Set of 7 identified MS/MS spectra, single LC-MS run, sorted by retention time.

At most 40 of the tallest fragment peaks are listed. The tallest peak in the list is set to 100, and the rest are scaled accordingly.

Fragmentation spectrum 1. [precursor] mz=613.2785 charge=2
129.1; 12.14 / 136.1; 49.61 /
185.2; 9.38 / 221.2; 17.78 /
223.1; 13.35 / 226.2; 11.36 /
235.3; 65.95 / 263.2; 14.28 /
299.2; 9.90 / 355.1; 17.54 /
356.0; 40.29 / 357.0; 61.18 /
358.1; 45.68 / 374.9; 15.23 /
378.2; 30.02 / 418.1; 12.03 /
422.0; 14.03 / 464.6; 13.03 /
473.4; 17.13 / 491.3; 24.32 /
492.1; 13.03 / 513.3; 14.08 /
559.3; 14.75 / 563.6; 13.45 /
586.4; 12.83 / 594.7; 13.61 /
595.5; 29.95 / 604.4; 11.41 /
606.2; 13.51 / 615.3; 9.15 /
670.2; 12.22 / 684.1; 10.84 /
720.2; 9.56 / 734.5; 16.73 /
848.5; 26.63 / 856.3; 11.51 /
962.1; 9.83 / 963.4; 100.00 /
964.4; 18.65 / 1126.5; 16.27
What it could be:
* VYDNQDLC[Carbamidomethyl]AK 99%
Fragment annotation:
129.1; 12.14 = y1-H2O / 136.1; 49.61 = imm(Y) /
185.2; 9.38 = ? / 221.2; 17.78 = ? /
223.1; 13.35 = ? / 226.2; 11.36 = ? /
235.3; 65.95 = a2 / 263.2; 14.28 = b2 /
299.2; 9.90 = ? / 355.1; 17.54 = ? /
356.0; 40.29 = ? / 357.0; 61.18 = ? /
358.1; 45.68 = ? / 374.9; 15.23 = ? /
378.2; 30.02 = y3 or b3 / 418.1; 12.03 = ? /
422.0; 14.03 = ? / 464.6; 13.03 = ? /
473.4; 17.13 = y4-H2O or y8-H2O^2 / 491.3; 24.32 = y4 /
492.1; 13.03 = ? / 513.3; 14.08 = ? /
559.3; 14.75 = ? / 563.6; 13.45 = ? /
586.4; 12.83 = ? / 594.7; 13.61 = ? /
595.5; 29.95 = ? / 604.4; 11.41 = p-H2O^2 /
606.2; 13.51 = y5 / 615.3; 9.15 = ? /
670.2; 12.22 = ? / 684.1; 10.84 = ? /
720.2; 9.56 = ? / 734.5; 16.73 = y6 /
848.5; 26.63 = y7 or b7 / 856.3; 11.51 = ? /
962.1; 9.83 = ? / 963.4; 100.00 = y8 /
964.4; 18.65 = y8 isotope / 1126.5; 16.27 = y9

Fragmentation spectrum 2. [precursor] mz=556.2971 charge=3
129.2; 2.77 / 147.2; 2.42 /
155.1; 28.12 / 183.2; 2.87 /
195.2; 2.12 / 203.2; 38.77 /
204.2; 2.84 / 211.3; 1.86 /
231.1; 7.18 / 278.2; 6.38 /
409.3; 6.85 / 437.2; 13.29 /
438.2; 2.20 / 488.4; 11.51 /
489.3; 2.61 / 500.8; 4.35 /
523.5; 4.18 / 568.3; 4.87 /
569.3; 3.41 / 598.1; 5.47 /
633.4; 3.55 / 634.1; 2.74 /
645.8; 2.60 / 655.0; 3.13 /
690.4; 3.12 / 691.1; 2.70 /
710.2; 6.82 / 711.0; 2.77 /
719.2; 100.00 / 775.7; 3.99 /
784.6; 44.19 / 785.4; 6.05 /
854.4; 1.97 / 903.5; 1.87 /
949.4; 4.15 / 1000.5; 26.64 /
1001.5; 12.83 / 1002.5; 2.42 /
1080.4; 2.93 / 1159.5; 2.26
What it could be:
* VMGNAGHPSSLKPIMK 99%
Fragment annotation:
129.2; 2.77 = y1-H2O / 147.2; 2.42 = y1 /
155.1; 28.12 = ? / 183.2; 2.87 = ? /
195.2; 2.12 = ? / 203.2; 38.77 = a2 /
204.2; 2.84 = ? / 211.3; 1.86 = ? /
231.1; 7.18 = b2 / 278.2; 6.38 = y2 /
409.3; 6.85 = ? / 437.2; 13.29 = ? /
438.2; 2.20 = ? / 488.4; 11.51 = y4 /
489.3; 2.61 = y4 isotope / 500.8; 4.35 = y9^2 /
523.5; 4.18 = y15^3 / 568.3; 4.87 = ? /
569.3; 3.41 = ? / 598.1; 5.47 = y11^2 /
633.4; 3.55 = y12^2 / 634.1; 2.74 = ? /
645.8; 2.60 = ? / 655.0; 3.13 = ? /
690.4; 3.12 = y13^2 / 691.1; 2.70 = ? /
710.2; 6.82 = ? / 711.0; 2.77 = ? /
719.2; 100.00 = y14^2 / 775.7; 3.99 = ? /
784.6; 44.19 = y15^2 / 785.4; 6.05 = ? /
854.4; 1.97 = ? / 903.5; 1.87 = y8 /
949.4; 4.15 = ? / 1000.5; 26.64 = y9 /
1001.5; 12.83 = y9 isotope / 1002.5; 2.42 = ? /
1080.4; 2.93 = ? / 1159.5; 2.26 = ?

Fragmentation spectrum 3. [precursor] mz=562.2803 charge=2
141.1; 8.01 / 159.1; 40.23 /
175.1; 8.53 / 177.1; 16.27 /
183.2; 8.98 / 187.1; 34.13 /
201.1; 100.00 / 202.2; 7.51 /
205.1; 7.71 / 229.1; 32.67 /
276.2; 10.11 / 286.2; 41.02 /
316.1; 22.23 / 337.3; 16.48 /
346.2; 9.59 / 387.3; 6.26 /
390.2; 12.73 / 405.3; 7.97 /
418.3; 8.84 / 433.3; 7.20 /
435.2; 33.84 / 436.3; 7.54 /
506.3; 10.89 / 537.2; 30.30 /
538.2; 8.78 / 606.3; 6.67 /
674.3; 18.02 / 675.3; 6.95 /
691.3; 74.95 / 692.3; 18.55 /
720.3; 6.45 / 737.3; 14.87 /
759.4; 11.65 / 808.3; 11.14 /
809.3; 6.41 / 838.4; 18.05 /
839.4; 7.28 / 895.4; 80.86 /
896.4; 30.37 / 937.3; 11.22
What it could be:
* DLGFQGAPYR 99%
Fragment annotation:
141.1; 8.01 = ? / 159.1; 40.23 = ? /
175.1; 8.53 = y1 / 177.1; 16.27 = ? /
183.2; 8.98 = ? / 187.1; 34.13 = ? /
201.1; 100.00 = a2 / 202.2; 7.51 = ? /
205.1; 7.71 = ? / 229.1; 32.67 = b2 /
276.2; 10.11 = ? / 286.2; 41.02 = b3 /
316.1; 22.23 = ? / 337.3; 16.48 = ? /
346.2; 9.59 = y6^2 / 387.3; 6.26 = ? /
390.2; 12.73 = ? / 405.3; 7.97 = a4 /
418.3; 8.84 = y3-NH3 / 433.3; 7.20 = b4 /
435.2; 33.84 = y3 / 436.3; 7.54 = y3 isotope /
506.3; 10.89 = y4 / 537.2; 30.30 = ? /
538.2; 8.78 = ? / 606.3; 6.67 = ? /
674.3; 18.02 = y6-NH3 / 675.3; 6.95 = y6-NH3 isotope /
691.3; 74.95 = y6 / 692.3; 18.55 = y6 isotope /
720.3; 6.45 = ? / 737.3; 14.87 = ? /
759.4; 11.65 = ? / 808.3; 11.14 = ? /
809.3; 6.41 = ? / 838.4; 18.05 = y7 /
839.4; 7.28 = y7 isotope / 895.4; 80.86 = y8 /
896.4; 30.37 = y8 isotope / 937.3; 11.22 = ?

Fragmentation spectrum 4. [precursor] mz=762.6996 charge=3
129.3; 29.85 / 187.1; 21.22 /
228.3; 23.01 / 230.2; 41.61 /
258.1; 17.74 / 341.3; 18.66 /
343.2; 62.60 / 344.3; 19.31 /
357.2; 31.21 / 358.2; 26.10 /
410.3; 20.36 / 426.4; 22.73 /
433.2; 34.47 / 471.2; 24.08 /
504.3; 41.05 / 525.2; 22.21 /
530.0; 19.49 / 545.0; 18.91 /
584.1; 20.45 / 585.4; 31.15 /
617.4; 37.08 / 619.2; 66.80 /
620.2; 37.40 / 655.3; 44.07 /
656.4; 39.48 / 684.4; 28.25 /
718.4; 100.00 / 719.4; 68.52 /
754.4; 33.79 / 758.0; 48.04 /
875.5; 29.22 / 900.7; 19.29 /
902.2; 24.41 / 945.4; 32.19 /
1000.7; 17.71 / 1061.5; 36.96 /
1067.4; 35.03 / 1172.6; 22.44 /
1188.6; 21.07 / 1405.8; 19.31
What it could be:
* NDLQLAVQSEQDNLVDAEER 99%
Fragment annotation:
129.3; 29.85 = ? / 187.1; 21.22 = ? /
228.3; 23.01 = ? / 230.2; 41.61 = b2 /
258.1; 17.74 = ? / 341.3; 18.66 = ? /
343.2; 62.60 = b3 / 344.3; 19.31 = ? /
357.2; 31.21 = ? / 358.2; 26.10 = ? /
410.3; 20.36 = ? / 426.4; 22.73 = ? /
433.2; 34.47 = y3 / 471.2; 24.08 = b4 /
504.3; 41.05 = y4 / 525.2; 22.21 = ? /
530.0; 19.49 = ? / 545.0; 18.91 = ? /
584.1; 20.45 = ? / 585.4; 31.15 = ? /
617.4; 37.08 = ? / 619.2; 66.80 = y5 /
620.2; 37.40 = ? / 655.3; 44.07 = b6 /
656.4; 39.48 = ? / 684.4; 28.25 = ? /
718.4; 100.00 = y6 / 719.4; 68.52 = ? /
754.4; 33.79 = b7 / 758.0; 48.04 = y13-H2O^2 /
875.5; 29.22 = ? / 900.7; 19.29 = ? /
902.2; 24.41 = ? / 945.4; 32.19 = y8 /
1000.7; 17.71 = ? / 1061.5; 36.96 = ? /
1067.4; 35.03 = ? / 1172.6; 22.44 = ? /
1188.6; 21.07 = y10 / 1405.8; 19.31 = ?

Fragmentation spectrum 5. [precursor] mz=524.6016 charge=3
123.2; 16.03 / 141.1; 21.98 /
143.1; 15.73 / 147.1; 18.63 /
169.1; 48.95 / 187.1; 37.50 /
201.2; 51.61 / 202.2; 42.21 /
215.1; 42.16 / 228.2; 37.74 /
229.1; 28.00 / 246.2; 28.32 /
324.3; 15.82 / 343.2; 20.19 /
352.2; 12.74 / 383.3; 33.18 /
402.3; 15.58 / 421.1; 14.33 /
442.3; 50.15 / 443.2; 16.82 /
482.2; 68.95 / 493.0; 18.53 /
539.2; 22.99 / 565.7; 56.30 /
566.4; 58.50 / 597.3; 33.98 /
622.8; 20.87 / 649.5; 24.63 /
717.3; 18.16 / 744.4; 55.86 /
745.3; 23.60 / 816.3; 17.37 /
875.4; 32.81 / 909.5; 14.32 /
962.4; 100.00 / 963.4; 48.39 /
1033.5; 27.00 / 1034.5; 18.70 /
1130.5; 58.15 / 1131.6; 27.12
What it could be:
* VDINPASMFDVHVK 99%
Fragment annotation:
123.2; 16.03 = ? / 141.1; 21.98 = ? /
143.1; 15.73 = ? / 147.1; 18.63 = y1 /
169.1; 48.95 = ? / 187.1; 37.50 = a2 /
201.2; 51.61 = ? / 202.2; 42.21 = ? /
215.1; 42.16 = b2 / 228.2; 37.74 = y2-H2O /
229.1; 28.00 = ? / 246.2; 28.32 = y2 /
324.3; 15.82 = ? / 343.2; 20.19 = ? /
352.2; 12.74 = ? / 383.3; 33.18 = y3 /
402.3; 15.58 = ? / 421.1; 14.33 = ? /
442.3; 50.15 = b4 / 443.2; 16.82 = b4 isotope /
482.2; 68.95 = y4 or y8^2 / 493.0; 18.53 = ? /
539.2; 22.99 = b5 / 565.7; 56.30 = y10^2 /
566.4; 58.50 = ? / 597.3; 33.98 = y5 /
622.8; 20.87 = y11^2 / 649.5; 24.63 = ? /
717.3; 18.16 = ? / 744.4; 55.86 = y6 /
745.3; 23.60 = y6 isotope / 816.3; 17.37 = ? /
875.4; 32.81 = y7 / 909.5; 14.32 = ? /
962.4; 100.00 = y8 / 963.4; 48.39 = y8 isotope /
1033.5; 27.00 = y9 / 1034.5; 18.70 = y9 isotope /
1130.5; 58.15 = y10 / 1131.6; 27.12 = y10 isotope

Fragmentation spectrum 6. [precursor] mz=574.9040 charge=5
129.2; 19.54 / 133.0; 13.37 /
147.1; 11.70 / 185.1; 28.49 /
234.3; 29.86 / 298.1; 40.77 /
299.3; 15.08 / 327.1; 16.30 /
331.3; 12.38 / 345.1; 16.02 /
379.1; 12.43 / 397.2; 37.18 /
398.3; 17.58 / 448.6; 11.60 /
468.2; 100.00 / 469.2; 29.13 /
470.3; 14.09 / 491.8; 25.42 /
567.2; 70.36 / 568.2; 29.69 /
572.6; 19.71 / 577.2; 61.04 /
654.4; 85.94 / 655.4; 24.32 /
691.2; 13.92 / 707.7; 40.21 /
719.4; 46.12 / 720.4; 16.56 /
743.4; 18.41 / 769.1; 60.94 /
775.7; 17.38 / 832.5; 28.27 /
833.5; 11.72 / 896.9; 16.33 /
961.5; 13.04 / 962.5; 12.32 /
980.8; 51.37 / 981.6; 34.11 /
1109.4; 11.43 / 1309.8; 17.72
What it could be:
* HC[Carbamidomethyl]VAVPSC[Carbamidomethyl]PAELLKPIHEITAEAISK 99%
Fragment annotation:
129.2; 19.54 = y1-H2O / 133.0; 13.37 = ? /
147.1; 11.70 = y1 / 185.1; 28.49 = ? /
234.3; 29.86 = ? / 298.1; 40.77 = b2 /
299.3; 15.08 = ? / 327.1; 16.30 = ? /
331.3; 12.38 = ? / 345.1; 16.02 = ? /
379.1; 12.43 = b3-H2O / 397.2; 37.18 = b3 /
398.3; 17.58 = ? / 448.6; 11.60 = ? /
468.2; 100.00 = b4 / 469.2; 29.13 = b4 isotope /
470.3; 14.09 = ? / 491.8; 25.42 = ? /
567.2; 70.36 = b5 / 568.2; 29.69 = b5 isotope /
572.6; 19.71 = ? / 577.2; 61.04 = ? /
654.4; 85.94 = y18^3 / 655.4; 24.32 = ? /
691.2; 13.92 = ? / 707.7; 40.21 = y19^3 /
719.4; 46.12 = y7 / 720.4; 16.56 = y7 isotope /
743.4; 18.41 = ? / 769.1; 60.94 = y21^3 /
775.7; 17.38 = y14^2 or b21^3 / 832.5; 28.27 = y8 /
833.5; 11.72 = y8 isotope / 896.9; 16.33 = y16^2 /
961.5; 13.04 = y9 / 962.5; 12.32 = ? /
980.8; 51.37 = y18^2 / 981.6; 34.11 = ? /
1109.4; 11.43 = ? / 1309.8; 17.72 = ?

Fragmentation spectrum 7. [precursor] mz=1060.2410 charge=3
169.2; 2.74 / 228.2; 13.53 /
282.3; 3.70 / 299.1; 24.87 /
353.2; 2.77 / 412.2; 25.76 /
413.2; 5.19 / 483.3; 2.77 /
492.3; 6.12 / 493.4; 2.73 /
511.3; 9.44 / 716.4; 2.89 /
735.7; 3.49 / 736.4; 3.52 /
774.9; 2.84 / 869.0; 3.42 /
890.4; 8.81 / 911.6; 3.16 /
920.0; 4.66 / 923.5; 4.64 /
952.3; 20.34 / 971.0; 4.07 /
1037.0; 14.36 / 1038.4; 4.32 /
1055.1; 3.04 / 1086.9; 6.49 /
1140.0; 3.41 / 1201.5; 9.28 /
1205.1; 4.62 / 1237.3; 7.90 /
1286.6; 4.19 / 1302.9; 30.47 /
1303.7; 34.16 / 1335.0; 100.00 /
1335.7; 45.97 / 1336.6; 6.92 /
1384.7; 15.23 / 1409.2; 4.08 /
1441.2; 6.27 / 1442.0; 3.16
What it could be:
* NLALVPVATQVAVPSSVGGMVRPVTGADM[Oxidation]GIR 85%
* another sequence or form 15%
Fragment annotation:
169.2; 2.74 = ? / 228.2; 13.53 = b2 /
282.3; 3.70 = ? / 299.1; 24.87 = b3 /
353.2; 2.77 = ? / 412.2; 25.76 = b4 /
413.2; 5.19 = b4 isotope / 483.3; 2.77 = a5 /
492.3; 6.12 = y4 / 493.4; 2.73 = y4 isotope /
511.3; 9.44 = b5 / 716.4; 2.89 = ? /
735.7; 3.49 = ? / 736.4; 3.52 = ? /
774.9; 2.84 = ? / 869.0; 3.42 = ? /
890.4; 8.81 = y27^3 / 911.6; 3.16 = ? /
920.0; 4.66 = ? / 923.5; 4.64 = ? /
952.3; 20.34 = y19^2 / 971.0; 4.07 = ? /
1037.0; 14.36 = y21^2 / 1038.4; 4.32 = ? /
1055.1; 3.04 = ? / 1086.9; 6.49 = y22^2 /
1140.0; 3.41 = ? / 1201.5; 9.28 = y24^2 /
1205.1; 4.62 = ? / 1237.3; 7.90 = ? /
1286.6; 4.19 = ? / 1302.9; 30.47 = ? /
1303.7; 34.16 = ? / 1335.0; 100.00 = y27^2 /
1335.7; 45.97 = b28-H2O^2 or b28-NH3^2 / 1336.6; 6.92 = ? /
1384.7; 15.23 = y28^2 / 1409.2; 4.08 = ? /
1441.2; 6.27 = ? / 1442.0; 3.16 = ?

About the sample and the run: Sample organism: Danio rerio. Sample conditions: material: extracellular vesicles. Protein digestion was performed with trypsin. Fragmentation was carried out by HCD, with LTQ Orbitrap as the instrument. Fragment m/z values are accurate only to about 0.5.